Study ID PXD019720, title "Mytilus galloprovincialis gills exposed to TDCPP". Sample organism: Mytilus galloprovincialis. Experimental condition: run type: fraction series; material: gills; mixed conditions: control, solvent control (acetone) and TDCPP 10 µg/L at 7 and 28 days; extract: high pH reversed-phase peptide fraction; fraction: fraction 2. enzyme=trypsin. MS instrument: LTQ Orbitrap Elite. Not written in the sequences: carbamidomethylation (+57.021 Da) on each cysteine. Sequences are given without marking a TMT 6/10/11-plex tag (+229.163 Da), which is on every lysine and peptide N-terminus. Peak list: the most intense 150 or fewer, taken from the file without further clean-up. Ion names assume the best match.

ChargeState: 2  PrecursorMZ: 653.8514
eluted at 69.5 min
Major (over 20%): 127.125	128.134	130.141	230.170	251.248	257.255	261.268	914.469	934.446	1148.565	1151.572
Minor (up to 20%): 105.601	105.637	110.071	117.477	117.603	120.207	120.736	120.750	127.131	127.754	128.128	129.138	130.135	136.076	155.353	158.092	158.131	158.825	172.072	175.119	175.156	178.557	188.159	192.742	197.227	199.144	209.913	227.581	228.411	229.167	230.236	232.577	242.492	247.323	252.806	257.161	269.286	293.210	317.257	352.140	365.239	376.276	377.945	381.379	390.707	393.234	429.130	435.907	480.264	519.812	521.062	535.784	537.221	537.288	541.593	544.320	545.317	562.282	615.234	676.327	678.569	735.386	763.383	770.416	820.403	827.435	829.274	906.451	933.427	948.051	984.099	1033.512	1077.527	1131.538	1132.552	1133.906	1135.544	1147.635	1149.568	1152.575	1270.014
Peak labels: 175.12 (y1) | 544.32 (y5) | 770.42 (y7) | 827.44 (y8) | 914.47 (y9) | 393.23 (b1) | 480.26 (b2) | 537.29 (b3) | 763.38 (b5) | 820.40 (b6) | 934.45 (b7) | 1033.51 (b8) | 158.09 (y1-NH3) | 257.16 (y2-NH3) | 365.24 (a1) | 735.39 (a5) | 906.45 (a7) | 136.08 (imm. Y) | 230.17 (tag ion) | 127.13 (reporter ion) | 127.13 (reporter ion) | 128.13 (reporter ion) | 128.13 (reporter ion) | 129.14 (reporter ion) | 130.14 (reporter ion) | 130.14 (reporter ion)
Likeliest peptide: YSGPEGNVVR
Probability: 0.99
PTMs: only the fixed ones | Formula: C54[13C]4H92N15[15N]O18 | Precursor error: +0.2 ppm | Intensity explained: 41% | Bond coverage: 8 of 9 | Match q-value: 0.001 | Taxon: Mytilus galloprovincialis | Observed mass: 1305.688 Da | Order not shown by the fragments: P4-E5